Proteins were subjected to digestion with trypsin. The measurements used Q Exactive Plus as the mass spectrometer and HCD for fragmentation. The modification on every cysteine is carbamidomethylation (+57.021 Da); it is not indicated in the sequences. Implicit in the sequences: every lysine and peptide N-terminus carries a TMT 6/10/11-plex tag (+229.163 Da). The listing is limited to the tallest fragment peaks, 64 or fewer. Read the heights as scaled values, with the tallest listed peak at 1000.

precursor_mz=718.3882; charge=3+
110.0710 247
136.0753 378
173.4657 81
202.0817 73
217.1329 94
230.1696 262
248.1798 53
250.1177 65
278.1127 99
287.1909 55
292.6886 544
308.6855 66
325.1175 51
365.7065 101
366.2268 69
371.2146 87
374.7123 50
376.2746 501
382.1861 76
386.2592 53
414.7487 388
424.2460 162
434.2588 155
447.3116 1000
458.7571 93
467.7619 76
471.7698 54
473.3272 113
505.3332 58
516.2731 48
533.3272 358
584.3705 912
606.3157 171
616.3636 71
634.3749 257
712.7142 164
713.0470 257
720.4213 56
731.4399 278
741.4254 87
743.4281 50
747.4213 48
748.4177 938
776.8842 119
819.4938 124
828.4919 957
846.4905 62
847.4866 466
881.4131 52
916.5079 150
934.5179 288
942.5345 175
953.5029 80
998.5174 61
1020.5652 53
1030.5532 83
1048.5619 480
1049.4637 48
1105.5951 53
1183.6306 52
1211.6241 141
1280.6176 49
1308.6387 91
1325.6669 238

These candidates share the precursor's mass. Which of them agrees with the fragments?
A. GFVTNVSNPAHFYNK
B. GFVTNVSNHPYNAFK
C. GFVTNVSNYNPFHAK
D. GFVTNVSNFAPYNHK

Option C: GFVTNVSNYNPFHAK.

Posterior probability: 0.99
Peak identities: y2 at 447.3116; y5 at 828.4919; b5 at 748.4177; y3 at 584.3705; y3++ at 292.6886; y1 at 376.2746; b8 at 1048.5619; b6 at 847.4866; y5++ at 414.7487; imm Y at 136.0753; b3 at 533.3272; b7 at 934.5179; y4 at 731.4399; cleaved tag at 230.1696; precursor-NH3+++ 13C at 713.0470; b4 at 634.3749; imm H at 110.0710; b10 at 1325.6669; y6 at 942.5345; precursor-NH3+++ at 712.7142; b2 at 434.2588; b7-H2O at 916.5079; b9 at 1211.6241; a6 at 819.4938; internal NY at 278.1127; b10-NH3 at 1308.6387; b8-H2O at 1030.5532; internal PFH at 382.1861; internal SN at 202.0817; b4-H2O at 616.3636; y4++ at 366.2268; internal NY-CO at 250.1177; a3 at 505.3332; a5 at 720.4213; b1 at 287.1909; y6++ at 471.7698; y7 at 1105.5951; a8 at 1020.5652; a9 at 1183.6306